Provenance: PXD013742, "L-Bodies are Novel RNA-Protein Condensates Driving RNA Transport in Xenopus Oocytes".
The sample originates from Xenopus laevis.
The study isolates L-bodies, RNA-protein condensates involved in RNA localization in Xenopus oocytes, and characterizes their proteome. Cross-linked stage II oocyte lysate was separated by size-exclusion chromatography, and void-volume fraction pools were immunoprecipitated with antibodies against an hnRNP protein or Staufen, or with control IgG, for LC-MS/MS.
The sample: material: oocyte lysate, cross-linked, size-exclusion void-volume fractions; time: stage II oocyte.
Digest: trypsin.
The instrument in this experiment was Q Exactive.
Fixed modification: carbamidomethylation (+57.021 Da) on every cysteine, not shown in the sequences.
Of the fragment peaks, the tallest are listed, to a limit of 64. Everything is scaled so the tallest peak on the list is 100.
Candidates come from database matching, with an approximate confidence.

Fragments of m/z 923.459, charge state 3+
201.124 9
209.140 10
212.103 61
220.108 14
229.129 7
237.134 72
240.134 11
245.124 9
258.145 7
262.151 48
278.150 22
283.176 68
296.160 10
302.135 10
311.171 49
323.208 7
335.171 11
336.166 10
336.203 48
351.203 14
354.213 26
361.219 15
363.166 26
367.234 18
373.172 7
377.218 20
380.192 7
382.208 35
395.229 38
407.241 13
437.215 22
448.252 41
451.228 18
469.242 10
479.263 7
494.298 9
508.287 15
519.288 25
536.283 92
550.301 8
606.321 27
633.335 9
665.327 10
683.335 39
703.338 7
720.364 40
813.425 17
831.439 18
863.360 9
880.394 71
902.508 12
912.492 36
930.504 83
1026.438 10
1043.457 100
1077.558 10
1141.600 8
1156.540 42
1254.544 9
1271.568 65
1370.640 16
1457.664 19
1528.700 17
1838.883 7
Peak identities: 1043.457 = y9+, 536.283 = b5+, 930.504 = b9+, 237.134 = b2+, 880.394 = y8+, 1271.568 = y11+, 212.103 = internal-PGG, 311.171 = internal-VPGG, 336.203 = b3+, 262.151 = y2+, 1156.540 = y10+, 448.252 = y4+, 720.364 = y7+, 395.229 = internal-PPTV, 912.492 = b9-H2O+, 382.208 = internal-PGGVA, 606.321 = y6+, 519.288 = y5+, 278.150 = internal-PPT-H2O, 437.215 = internal-HVAE, 1457.664 = y13+, 831.439 = b8+, 1528.700 = y14+, 813.425 = b8-H2O+, 1370.640 = y12+, 361.219 = y3+, 508.287 = a5+, 407.241 = b4+, 902.508 = a9+, 240.134 = internal-VAS-H2O, 209.140 = a2+, 296.160 = internal-PPT, 302.135 = internal-SVD, 1026.438 = y9-NH3+, 469.242 = internal-PGGVAS, 863.360 = y8-NH3+, 633.335 = b6+, 201.124 = internal-TV, 1254.544 = y11-NH3+, 245.124 = y2-NH3+, 1141.600 = b12+, 1838.883 = y18+, 703.338 = y7-NH3+, 258.145 = internal-VAS, 373.172 = internal-ASVD
What it could be:
* VHVAEPPTVPGGVASVDIYCNSASVSR: 99%
Formula: C119H190N34O40S | Calculated monoisotopic mass: 2767.3599 Da | Explained intensity: 80% | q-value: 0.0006 | Order not fixed by the main ion series: V1-H2, P7-T8, P10-G12, S26-R27